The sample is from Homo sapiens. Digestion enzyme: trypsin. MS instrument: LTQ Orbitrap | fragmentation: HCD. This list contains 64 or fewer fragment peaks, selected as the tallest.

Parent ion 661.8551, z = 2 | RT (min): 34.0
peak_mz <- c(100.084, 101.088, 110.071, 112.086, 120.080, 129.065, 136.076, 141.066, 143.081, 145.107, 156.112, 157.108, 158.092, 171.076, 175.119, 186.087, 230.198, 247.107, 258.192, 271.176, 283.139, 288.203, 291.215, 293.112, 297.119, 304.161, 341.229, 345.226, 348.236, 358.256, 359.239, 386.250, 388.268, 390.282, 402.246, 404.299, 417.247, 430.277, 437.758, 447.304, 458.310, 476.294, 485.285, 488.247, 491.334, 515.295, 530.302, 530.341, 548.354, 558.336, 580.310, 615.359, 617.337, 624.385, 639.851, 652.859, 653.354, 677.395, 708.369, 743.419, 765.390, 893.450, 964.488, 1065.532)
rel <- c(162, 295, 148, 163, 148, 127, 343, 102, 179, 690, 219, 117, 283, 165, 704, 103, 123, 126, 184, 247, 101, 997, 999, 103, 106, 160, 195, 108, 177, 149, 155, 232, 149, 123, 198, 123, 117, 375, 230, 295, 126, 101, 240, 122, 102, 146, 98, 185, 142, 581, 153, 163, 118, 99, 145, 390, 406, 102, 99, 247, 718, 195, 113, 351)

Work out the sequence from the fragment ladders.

With m/z 661.8551 and charge 2+, the precursor has a neutral mass of 1321.696 Da.

y series from the C-terminal end, starting value H2O + H+ (19.018):
y1 175.119: +156.101 = R
y2 288.203: +113.084 = L/I
y3 417.247: +129.044 = E
y4 580.310: +163.063 = Y
y5 708.369: +128.059 = Q
y6 765.390: +57.021 = G
y7 893.450: +128.060 = Q
y8 964.488: +71.038 = A
y9 1065.532: +101.044 = T
Step from the last y ion to MH+: 257.17 = L/I with the terminal +144.10

b series, N-terminal end first, starting from the mass of a proton (1.007):
b1 258.192: +257.185 = L/I with the terminal +144.10
b2 359.239: +101.047 = T
b3 430.277: +71.038 = A
b4 558.336: +128.059 = Q
b5 615.359: +57.023 = G
b6 743.419: +128.060 = Q

The matched peptide reads [iTRAQ4plex]-ITAQGQYELR and has a calculated mass of 1321.711 Da. These steps cannot tell L from I.

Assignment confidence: 0.90
Explained peaks:
y2 288.203
y6 765.390
y1 175.119
b4 558.336
precursor-NH3(2+) 653.354
precursor-H2O(2+) 652.859
b3 430.277
y9 1065.532
immonium Y 136.076
y1-NH3 158.092
b6 743.419
y2-NH3 271.176
y7 893.450
b2-H2O 341.229
a4 530.341
b1 258.192
b5 615.359
immonium R-NH3 112.086
b2 359.239
y4 580.310
a1 230.198
y1-H2O 157.108
y3 417.247
y8 964.488
internal QG 186.087
internal YE 293.112
y5 708.369